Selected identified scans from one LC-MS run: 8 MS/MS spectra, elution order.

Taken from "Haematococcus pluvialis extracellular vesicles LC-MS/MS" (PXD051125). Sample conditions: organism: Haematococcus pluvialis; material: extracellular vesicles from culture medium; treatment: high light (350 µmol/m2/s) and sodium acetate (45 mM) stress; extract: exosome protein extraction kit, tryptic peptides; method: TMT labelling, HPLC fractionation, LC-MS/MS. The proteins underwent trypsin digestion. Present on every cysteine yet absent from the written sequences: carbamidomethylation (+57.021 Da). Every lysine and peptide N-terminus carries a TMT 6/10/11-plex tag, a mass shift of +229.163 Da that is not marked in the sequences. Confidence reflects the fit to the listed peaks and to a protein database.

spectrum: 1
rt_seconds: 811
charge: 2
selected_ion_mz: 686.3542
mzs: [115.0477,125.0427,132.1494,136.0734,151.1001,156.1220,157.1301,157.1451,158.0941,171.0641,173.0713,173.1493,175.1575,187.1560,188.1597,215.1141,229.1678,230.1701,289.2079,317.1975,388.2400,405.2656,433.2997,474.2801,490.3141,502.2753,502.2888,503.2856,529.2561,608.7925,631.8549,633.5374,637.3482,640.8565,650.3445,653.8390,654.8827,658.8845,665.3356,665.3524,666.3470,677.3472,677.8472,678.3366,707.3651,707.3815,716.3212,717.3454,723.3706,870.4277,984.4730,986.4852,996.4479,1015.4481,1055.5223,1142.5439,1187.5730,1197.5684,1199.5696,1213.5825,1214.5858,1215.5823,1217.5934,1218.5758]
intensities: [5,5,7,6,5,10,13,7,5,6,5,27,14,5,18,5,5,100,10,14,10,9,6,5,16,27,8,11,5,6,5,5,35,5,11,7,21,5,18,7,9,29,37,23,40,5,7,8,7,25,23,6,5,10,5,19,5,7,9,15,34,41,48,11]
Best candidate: SANYGCGGK [0.99]
Backbone bonds with an ion: 8 of 8
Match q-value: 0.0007
Neutral mass: 1370.694 Da
Stretches of unproven order: none
Annotated peaks: immonium Y = 136.07; tag ion = 230.17; a1 = 289.21; b1 = 317.20; b2 = 388.24; y2 = 433.30; a3 = 474.28; y3 = 490.31; b3 = 502.29; a4 = 637.35; y4 = 650.34; b4 = 665.35; p-H2O++ = 677.35; p-NH3++ = 677.85; y5 = 707.37; y6 = 870.43; y7 = 984.47; b8 = 996.45; y8 = 1055.52

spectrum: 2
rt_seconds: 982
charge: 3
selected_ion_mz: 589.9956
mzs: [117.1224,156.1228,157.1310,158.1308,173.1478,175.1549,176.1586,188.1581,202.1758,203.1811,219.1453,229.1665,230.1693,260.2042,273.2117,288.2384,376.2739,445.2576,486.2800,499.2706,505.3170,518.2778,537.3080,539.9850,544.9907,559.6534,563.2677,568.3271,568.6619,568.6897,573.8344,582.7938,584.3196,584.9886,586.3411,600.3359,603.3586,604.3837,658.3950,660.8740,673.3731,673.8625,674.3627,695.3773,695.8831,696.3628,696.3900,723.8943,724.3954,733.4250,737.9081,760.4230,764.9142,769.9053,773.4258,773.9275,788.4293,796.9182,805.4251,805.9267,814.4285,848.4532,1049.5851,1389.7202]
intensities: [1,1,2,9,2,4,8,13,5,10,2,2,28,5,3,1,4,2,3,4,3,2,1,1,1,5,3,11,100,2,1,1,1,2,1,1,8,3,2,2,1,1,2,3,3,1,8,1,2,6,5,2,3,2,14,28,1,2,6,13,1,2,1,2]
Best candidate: M[Oxidation]ADKDEVEK [0.90]
Backbone bonds with an ion: 8 of 8
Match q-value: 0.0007
Neutral mass: 1766.965 Da
Stretches of unproven order: none
Annotated peaks: tag ion = 230.17; y1 = 376.27; b3-CH4SO = 499.27; y2 = 505.32; b5++ = 518.28; b3 = 563.27; p-CH4SO+++ = 568.66; b6++ = 582.79; p-NH3+++ = 584.32; y6++ = 603.36; y3 = 604.38; y7++ = 660.87; y8++ = 696.39; y4 = 733.43; y5 = 848.45

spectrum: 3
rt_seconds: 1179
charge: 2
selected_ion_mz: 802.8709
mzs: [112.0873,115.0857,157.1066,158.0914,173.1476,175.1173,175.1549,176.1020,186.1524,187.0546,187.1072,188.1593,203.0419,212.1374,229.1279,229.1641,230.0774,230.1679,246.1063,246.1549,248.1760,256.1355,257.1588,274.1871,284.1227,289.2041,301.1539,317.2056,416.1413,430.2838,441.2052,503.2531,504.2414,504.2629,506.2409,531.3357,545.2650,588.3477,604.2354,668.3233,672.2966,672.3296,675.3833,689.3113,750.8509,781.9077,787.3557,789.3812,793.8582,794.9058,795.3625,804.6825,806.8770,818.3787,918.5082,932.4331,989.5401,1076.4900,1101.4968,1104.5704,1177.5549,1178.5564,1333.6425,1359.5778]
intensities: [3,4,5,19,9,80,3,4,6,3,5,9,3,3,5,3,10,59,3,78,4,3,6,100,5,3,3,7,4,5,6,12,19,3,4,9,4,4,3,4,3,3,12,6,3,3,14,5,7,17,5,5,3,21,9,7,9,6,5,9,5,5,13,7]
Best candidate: CNPADLCSPDAR [0.99]
Backbone bonds with an ion: 6 of 11
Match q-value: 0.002
Neutral mass: 1603.727 Da
Stretches of unproven order: C1-N2, P3-A4, L6-C7, S8-D10
Annotated peaks: immonium R-NH3 = 112.09; y1-H2O = 157.11; y1-NH3 = 158.09; y1 = 175.12; y2-NH3 = 229.13; tag ion = 230.17; y2 = 246.15; PAD internal = 284.12; y4-NH3 = 441.21; b2 = 504.24; y5 = 545.27; b4 = 672.33; b5 = 787.36; p-H2O++ = 793.86; y7 = 818.38; y10 = 1101.50; b10 = 1359.58

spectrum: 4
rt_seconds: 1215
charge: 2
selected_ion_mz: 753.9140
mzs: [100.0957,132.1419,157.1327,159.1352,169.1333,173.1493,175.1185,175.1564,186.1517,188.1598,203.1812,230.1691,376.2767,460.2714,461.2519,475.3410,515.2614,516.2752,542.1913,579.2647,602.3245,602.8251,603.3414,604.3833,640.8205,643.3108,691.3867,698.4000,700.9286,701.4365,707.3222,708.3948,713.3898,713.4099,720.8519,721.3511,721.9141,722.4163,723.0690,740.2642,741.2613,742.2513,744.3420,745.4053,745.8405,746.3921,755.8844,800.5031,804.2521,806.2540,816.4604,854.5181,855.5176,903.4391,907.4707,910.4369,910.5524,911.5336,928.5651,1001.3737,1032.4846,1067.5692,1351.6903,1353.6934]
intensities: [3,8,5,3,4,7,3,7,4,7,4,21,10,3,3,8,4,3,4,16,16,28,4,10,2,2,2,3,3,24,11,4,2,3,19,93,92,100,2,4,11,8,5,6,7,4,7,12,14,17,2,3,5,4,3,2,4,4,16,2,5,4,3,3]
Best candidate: SM[Oxidation]DQPVEVK [0.98]
Backbone bonds with an ion: 5 of 8
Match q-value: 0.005
Protein match: Carbohydrate transporter (HaLaN_27038, A0A6A0A7S3)
Protein positions: 110-118
Neutral mass: 1505.813 Da
Stretches of unproven order: S1-D3, P5-V6
Annotated peaks: tag ion = 230.17; y1 = 376.28; y2 = 475.34; b3-CH4SO = 515.26; b3 = 579.26; y3 = 604.38; b4 = 707.32; p-CH4SO++ = 721.91; p-CH4SO++ M+1 = 722.42; p-NH3++ = 745.41; y5 = 800.50; b6 = 903.44; y6-H2O = 910.55; y6-NH3 = 911.53; y6 = 928.57; b7 = 1032.48

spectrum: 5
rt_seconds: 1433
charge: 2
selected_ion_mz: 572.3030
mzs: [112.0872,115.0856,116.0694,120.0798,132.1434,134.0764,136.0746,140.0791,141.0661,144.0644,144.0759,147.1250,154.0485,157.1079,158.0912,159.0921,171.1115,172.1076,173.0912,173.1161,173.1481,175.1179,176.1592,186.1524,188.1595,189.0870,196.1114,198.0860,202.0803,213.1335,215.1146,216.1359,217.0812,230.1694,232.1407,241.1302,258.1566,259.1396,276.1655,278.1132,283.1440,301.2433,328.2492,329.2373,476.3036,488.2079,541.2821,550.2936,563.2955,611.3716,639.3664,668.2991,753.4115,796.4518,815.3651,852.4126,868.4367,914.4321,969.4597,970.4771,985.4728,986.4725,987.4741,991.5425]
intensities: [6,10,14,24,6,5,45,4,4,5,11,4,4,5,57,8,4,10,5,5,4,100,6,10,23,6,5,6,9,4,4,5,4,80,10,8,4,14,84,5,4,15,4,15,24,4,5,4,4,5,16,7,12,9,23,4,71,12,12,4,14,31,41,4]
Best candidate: VFYNDTR [0.95]
Backbone bonds with an ion: 6 of 6
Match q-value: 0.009
Protein match: 26S proteasome regulatory subunit (HaLaN_14079, A0A699Z5R5)
Protein positions: 89-95
Neutral mass: 1142.591 Da
Stretches of unproven order: none
Annotated peaks: immonium R-NH3 = 112.09; immonium F = 120.08; immonium Y = 136.07; y1-H2O = 157.11; y1-NH3 = 158.09; y1 = 175.12; DT-CO internal = 189.09; DT internal = 217.08; tag ion = 230.17; y2-H2O = 258.16; y2-NH3 = 259.14; y2 = 276.17; YN internal = 278.11; a1 = 301.24; b1 = 329.24; b2 = 476.30; y4-NH3 = 488.21; p-H2O++ = 563.30; a3 = 611.37; b3 = 639.37; y5 = 668.30; b4 = 753.41; y6 = 815.37; b5 = 868.44

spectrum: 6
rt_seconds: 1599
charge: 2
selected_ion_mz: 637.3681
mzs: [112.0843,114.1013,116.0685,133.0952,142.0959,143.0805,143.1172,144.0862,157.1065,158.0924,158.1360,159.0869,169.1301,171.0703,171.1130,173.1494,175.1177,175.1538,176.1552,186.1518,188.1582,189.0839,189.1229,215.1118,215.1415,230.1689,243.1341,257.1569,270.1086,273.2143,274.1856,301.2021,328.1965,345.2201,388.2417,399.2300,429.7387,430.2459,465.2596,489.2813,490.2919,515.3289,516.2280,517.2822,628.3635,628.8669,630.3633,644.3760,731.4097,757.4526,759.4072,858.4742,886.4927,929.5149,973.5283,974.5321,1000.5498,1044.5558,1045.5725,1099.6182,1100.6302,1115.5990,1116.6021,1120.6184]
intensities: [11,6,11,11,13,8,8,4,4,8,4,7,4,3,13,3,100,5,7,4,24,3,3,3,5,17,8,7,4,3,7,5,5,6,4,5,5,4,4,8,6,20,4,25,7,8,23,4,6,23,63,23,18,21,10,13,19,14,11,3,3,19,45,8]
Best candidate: ASEIEVAAVR [0.99]
Backbone bonds with an ion: 9 of 9
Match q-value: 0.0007
Protein match: Proteasome subunit alpha type (HaLaN_01588, A0A699YJ26)
Protein positions: 152-161
Neutral mass: 1272.722 Da
Stretches of unproven order: none
Annotated peaks: AA internal = 143.08; VA-CO internal = 143.12; y1-H2O = 157.11; y1-NH3 = 158.09; VA internal = 171.11; y1 = 175.12; tag ion = 230.17; EI internal = 243.13; y2-NH3 = 257.16; a1 = 273.21; y2 = 274.19; b1 = 301.20; y3-NH3 = 328.20; y3 = 345.22; b2 = 388.24; y4-NH3 = 399.23; a3 = 489.28; y5 = 515.33; b3 = 517.28; p-H2O++ = 628.36; p-NH3++ = 628.87; b4 = 630.36; y6 = 644.38; a5 = 731.41; y7 = 757.45; b5 = 759.41; b6 = 858.47; y8 = 886.49; b7 = 929.51; y9 = 973.53; b8 = 1000.55; b9 = 1099.62; b9 M+1 = 1100.63

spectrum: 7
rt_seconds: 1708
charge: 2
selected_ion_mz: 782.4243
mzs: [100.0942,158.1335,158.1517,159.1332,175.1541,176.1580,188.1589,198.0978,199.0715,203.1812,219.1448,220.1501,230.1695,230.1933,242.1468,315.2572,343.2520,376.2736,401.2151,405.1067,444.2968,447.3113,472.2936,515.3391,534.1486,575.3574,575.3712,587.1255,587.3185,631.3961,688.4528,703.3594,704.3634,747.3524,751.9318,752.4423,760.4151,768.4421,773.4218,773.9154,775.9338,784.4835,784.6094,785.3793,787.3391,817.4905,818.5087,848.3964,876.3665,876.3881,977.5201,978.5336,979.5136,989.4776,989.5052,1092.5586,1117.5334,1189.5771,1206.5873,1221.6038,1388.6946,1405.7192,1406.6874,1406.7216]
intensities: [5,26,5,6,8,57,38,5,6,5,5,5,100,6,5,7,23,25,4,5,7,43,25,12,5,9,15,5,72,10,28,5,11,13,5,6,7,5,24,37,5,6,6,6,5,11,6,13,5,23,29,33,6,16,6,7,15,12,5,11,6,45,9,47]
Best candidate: LEDCELQAK [0.99]
Backbone bonds with an ion: 8 of 8
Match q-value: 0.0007
Neutral mass: 1562.834 Da
Stretches of unproven order: none
Annotated peaks: tag ion = 230.17; LQ internal = 242.15; a1 = 315.26; b1 = 343.25; y1 = 376.27; EDC internal = 405.11; a2 = 444.30; y2 = 447.31; b2 = 472.29; EDCE internal = 534.15; y3 = 575.37; b3 = 587.32; y4 = 688.45; b4 = 747.35; p-H2O++ = 773.42; p-NH3++ = 773.92; y5 = 817.49; a5 = 848.40; b5 = 876.39; y6 = 977.52; b6 = 989.48; y7 = 1092.56; b7 = 1117.53; y8 = 1221.60

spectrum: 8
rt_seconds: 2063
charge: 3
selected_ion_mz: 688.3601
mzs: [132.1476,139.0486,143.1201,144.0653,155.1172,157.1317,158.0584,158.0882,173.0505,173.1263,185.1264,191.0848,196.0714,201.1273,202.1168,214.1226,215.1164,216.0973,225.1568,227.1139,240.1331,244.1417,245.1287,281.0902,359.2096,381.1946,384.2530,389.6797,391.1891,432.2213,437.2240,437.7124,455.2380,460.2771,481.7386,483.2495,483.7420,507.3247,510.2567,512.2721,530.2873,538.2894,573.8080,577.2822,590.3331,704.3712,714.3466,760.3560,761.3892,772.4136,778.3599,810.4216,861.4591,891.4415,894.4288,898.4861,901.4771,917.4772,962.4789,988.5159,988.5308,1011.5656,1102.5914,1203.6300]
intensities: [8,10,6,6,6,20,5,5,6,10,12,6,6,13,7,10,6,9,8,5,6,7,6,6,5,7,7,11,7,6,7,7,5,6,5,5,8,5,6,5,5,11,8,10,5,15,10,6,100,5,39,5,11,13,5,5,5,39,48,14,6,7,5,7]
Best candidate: EM[Oxidation]ANSIALAGVGGGLSGASR [0.99]
Backbone bonds with an ion: 11 of 19
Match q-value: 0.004
Protein match: Chloride channel protein (HaLaN_28624, A0A6A0AAP4)
Protein positions: 85-104
Neutral mass: 2062.058 Da
Stretches of unproven order: M2-A3, N4-S5, L15-R20
Annotated peaks: IA-CO internal = 157.13; IA internal = 185.13; SGA internal = 216.10; y2-H2O = 244.14; y2-NH3 = 245.13; b1 = 359.21; y9++ = 381.19; b3 = 577.28; y6 = 590.33; y8 = 704.37; b5-H2O = 760.36; y9 = 761.39; b5 = 778.36; b6 = 891.44; b7-CH4SO = 898.49; y11 = 917.48; b7 = 962.48; y12 = 988.52; b8-CH4SO = 1011.57; b10 = 1203.63